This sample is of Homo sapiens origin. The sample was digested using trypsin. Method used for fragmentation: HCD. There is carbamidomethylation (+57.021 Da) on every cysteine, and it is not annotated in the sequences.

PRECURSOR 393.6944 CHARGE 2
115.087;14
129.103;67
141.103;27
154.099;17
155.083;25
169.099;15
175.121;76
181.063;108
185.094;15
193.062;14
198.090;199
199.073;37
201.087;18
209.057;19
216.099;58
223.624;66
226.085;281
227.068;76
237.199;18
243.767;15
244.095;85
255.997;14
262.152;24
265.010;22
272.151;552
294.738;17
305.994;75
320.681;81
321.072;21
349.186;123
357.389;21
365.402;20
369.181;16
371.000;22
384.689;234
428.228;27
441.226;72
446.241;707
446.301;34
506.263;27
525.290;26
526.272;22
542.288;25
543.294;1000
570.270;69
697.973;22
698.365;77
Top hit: QDPPSSR
Confidence in the match: 99%
Mass error: +9.5 ppm | Protein: Archaemetzincin-1 (AMZ1, Q400G9) | Taxon: Homo sapiens | Order not shown by the fragments: Q1-D2
Fragment assignments: y1 (175.121), int(PS) (185.094), a2 (216.099), y4(2+) (223.624), b2-18 (226.085), b2-17 (227.068), b2 (244.095), y2 (262.152), y5(2+) (272.151), y3 (349.186), int(PPSS) (369.181), parent-18(2+) (384.689), y4-18 (428.228), y4 (446.241), y5-17 (526.272), y5 (543.294)